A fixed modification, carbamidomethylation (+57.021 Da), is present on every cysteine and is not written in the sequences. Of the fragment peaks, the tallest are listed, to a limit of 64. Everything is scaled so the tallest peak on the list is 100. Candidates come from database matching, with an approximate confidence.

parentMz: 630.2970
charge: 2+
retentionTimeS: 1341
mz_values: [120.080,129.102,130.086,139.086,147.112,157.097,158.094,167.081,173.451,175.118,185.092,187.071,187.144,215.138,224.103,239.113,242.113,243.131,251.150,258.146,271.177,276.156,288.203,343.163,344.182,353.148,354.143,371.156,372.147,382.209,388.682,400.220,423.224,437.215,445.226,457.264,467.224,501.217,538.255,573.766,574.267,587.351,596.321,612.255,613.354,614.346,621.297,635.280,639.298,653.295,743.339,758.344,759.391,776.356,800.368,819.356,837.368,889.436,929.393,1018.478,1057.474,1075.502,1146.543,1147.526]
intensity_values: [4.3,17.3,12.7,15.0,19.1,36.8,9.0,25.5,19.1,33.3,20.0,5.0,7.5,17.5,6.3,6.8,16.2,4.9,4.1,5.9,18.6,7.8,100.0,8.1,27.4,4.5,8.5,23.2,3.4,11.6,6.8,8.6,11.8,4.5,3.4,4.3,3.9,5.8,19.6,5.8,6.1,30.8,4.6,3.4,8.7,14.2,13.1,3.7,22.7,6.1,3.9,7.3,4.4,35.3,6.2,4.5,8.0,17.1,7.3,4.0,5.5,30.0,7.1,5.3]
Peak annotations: 147.11: y1; 276.16: y2; 423.22: y3; 538.26: y4; 639.30: y5; 776.36: y6; 388.68: y6^2+; 889.44: y7; 445.23: y7^2+; 1018.48: y8; 1075.50: y9; 1146.54: y10; 573.77: y10^2+; 185.09: b2; 242.11: b3; 371.16: b4; 621.30: b6; 837.37: b8; 129.10: y1-H2O; 130.09: y1-NH3; 258.15: y2-H2O; 758.34: y6-H2O; 167.08: b2-H2O; 224.10: b3-H2O; 353.15: b4-H2O; 819.36: b8-H2O; 157.10: a2; 343.16: a4; 187.07: internal GE; 239.11: internal HT; 251.15: internal IH; 354.14: internal HTD; 437.22: internal GEIH; 467.22: internal IHTD; 120.08: imm(F); 574.27: y10^2+ isotope
Proposed peptides:
- [+42.0106]-AAGEIHTDFEK, probability 90%
Modified residues: acetylation on the N-terminus; Error: -2.8 ppm; Share of listed intensity explained: 53%; Bond coverage: 10 of 10; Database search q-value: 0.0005; Source protein: Ribosome-binding ATPase YchF (ychF, D5RB30); Protein positions: 305-315; Organism: Fusobacterium nucleatum; Observed mass: 1258.579 Da

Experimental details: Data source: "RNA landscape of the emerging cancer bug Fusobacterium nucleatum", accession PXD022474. The material is from Fusobacterium nucleatum subsp. nucleatum ATCC 23726. The proteins were cleaved with trypsin. Setup: Orbitrap Fusion, HCD.